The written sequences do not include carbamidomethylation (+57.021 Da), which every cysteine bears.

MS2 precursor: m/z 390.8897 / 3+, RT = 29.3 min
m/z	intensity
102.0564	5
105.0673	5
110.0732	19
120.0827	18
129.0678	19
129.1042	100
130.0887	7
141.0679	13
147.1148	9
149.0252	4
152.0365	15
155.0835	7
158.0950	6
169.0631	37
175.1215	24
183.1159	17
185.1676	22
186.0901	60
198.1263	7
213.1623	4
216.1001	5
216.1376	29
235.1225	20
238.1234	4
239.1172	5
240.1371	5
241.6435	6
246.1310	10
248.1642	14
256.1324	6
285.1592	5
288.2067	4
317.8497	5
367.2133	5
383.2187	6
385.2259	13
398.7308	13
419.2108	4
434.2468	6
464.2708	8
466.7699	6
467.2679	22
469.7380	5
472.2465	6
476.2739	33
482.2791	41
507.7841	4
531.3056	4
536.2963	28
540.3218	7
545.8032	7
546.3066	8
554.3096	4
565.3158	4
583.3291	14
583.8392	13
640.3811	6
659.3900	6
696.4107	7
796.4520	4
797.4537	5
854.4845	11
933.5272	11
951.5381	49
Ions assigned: 147.1148 y1, 546.3066 y4, 659.3900 y5, 796.4520 y6, 398.7308 y6 2+, 434.2468 y7 2+, 507.7841 y8 2+, 536.2963 y9 2+, 130.0887 y1-NH3, 129.1042 a2, 110.0732 immonium H, 120.0827 immonium F
Plausible peptides:
1. VGFAHLQDRK (prob. 99%)
Modifications: none | Calculated mass: 1169.6305 Da | Error: +14.3 ppm | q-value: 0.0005
Looks chimeric with: GQVLSKPGTITPHTK, charge 4, m/z 391.73; its peaks: 186.0901 b2, 248.1642 y2, 285.1592 b3, 385.2259 y3, 482.2791 y4, 583.3291 y5, 696.4107 y6, 854.4845 y8, 951.5381 y9

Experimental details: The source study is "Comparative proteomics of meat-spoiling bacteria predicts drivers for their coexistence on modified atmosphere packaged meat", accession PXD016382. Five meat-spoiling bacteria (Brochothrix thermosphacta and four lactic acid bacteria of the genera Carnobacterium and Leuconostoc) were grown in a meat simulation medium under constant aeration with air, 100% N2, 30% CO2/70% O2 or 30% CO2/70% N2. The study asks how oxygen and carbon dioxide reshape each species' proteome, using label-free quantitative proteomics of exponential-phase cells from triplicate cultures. The proteins underwent trypsin digestion. Instrument used: Q Exactive HF-X. Fragmentation used: HCD.